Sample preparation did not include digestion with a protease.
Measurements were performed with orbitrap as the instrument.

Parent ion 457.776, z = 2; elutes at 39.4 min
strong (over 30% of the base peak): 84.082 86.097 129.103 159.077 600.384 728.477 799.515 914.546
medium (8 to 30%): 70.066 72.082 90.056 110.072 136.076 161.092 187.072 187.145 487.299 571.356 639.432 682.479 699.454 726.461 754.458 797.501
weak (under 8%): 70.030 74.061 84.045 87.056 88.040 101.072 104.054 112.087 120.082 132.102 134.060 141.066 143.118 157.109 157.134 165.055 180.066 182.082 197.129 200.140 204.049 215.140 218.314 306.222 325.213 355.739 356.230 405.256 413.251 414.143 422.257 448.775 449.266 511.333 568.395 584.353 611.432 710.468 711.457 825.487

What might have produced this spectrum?
DAKLRGLAA - secure

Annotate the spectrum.
90.056 y1 +A
161.092 y2 +A
487.299 y5 +RGL
600.384 y6 +L
728.477 y7 +K
799.515 y8 +A
187.072 b2 +DA
584.353 b5 +KLR
754.458 b7 +GL
825.487 b8 +A
413.251 b8++
711.457 y7-NH3
356.230 y7-NH3++
88.040 a1
159.077 a2
726.461 a7
797.501 a8
449.266 parent-NH3++
914.546 parent
200.140 int(AK)
84.082 immonium K-NH3
86.097 immonium L/I
112.087 immonium R-NH3

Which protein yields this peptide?
WD repeat-containing protein 35 (WDR35, Q9P2L0), residues 49 to 57.

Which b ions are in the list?
b2, b5, b7 and b8.